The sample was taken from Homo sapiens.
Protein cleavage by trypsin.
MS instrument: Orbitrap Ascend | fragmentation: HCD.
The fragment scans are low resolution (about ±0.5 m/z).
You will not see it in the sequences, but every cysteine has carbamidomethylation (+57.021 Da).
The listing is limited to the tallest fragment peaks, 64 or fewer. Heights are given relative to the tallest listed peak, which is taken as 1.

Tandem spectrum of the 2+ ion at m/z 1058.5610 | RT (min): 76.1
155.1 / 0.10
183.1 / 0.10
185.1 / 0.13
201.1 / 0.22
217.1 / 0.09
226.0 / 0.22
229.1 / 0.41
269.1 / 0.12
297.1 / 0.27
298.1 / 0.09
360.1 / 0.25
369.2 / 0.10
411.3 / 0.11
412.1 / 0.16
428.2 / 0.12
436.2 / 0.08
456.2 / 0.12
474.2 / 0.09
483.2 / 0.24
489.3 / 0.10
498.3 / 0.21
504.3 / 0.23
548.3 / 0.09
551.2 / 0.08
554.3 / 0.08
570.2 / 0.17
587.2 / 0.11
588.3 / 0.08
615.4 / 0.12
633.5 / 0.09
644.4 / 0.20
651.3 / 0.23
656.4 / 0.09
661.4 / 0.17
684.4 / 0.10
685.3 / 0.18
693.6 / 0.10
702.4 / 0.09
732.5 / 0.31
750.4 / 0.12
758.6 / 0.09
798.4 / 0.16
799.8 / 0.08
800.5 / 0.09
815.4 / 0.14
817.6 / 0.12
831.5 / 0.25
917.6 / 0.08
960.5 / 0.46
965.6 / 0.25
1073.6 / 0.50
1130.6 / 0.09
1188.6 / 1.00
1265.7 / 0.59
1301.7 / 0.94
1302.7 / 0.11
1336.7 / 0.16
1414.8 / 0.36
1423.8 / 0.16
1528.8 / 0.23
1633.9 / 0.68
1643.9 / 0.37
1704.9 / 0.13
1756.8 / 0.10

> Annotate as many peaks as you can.
y1 +R[+10.0083] (185.1), y3 +LL (411.3), y4 +S (498.3), y5 +Y (661.4), y6 +A (732.5), y7 +V (831.5), y8 +E (960.5), y9 +I (1073.6), y10 +D (1188.6), y11 +L (1301.7), y11^2+ (651.3), y12 +L (1414.8), y13 +N (1528.8), y14 +D (1643.9), y15 +L (1756.8), b2 +VE (229.1), b3 +M (360.1), b5 +LD (588.3), b6 +N (702.4), b7 +L (815.4), y5-17 (644.4), b5-18 (570.2), b6-18 (684.4), b6-17 (685.3), b7-17 (798.4), a2 (201.1), y11 isotope (1302.7)

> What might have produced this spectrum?
1. VEMLDNLLDIEVAYSLLR[+10.0083] [confident, 99%]

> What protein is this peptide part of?
Poly [ADP-ribose] polymerase 1 (PARP1, P09874), residues 762 to 779.